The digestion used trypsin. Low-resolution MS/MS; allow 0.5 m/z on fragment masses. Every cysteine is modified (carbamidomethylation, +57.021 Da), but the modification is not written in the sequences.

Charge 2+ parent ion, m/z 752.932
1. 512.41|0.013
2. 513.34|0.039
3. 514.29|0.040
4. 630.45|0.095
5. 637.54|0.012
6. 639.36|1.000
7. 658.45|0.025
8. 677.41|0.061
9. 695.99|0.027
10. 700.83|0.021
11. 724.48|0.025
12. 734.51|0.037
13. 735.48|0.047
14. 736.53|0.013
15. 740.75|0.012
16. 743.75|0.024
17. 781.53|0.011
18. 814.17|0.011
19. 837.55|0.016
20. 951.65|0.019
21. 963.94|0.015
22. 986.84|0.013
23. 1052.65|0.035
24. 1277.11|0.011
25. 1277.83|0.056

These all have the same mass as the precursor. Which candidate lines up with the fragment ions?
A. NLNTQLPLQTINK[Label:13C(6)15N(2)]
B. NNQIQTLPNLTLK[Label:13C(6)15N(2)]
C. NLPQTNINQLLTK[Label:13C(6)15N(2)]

The answer is C.

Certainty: 99%
Fragment annotation: y6 = 724.48, y9 = 1052.65, y11 = 1277.83, y11^2 = 639.36, y12^2 = 695.99, b7 = 781.53, y11-H2O^2 = 630.45